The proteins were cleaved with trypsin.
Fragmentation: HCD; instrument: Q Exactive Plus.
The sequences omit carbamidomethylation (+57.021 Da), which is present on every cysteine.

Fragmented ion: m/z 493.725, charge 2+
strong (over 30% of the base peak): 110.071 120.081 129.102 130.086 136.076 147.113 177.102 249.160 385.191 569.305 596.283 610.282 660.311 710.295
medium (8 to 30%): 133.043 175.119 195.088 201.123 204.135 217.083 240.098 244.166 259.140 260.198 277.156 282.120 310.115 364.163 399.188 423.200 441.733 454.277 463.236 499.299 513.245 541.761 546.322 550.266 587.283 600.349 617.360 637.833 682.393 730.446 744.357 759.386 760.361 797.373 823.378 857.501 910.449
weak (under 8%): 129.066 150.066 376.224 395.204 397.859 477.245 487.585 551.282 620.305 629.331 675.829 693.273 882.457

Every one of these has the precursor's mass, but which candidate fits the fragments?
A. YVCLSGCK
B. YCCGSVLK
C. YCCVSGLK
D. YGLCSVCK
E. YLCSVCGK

YLCSVCGK, listed as E.

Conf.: 0.99
Interpreted peaks: 136.076 [immonium Y], 710.295 [y6+], 249.160 [a2+], 129.102 [y1-H2O+], 147.113 [y1+], 130.086 [y1-NH3+], 364.163 [y3+], 550.266 [y5+], 823.378 [y7+], 133.043 [immonium C(cam)], 259.140 [b2-H2O+], 204.135 [y2+], 463.236 [y4+], 277.156 [b2+], 693.273 [y6-NH3+]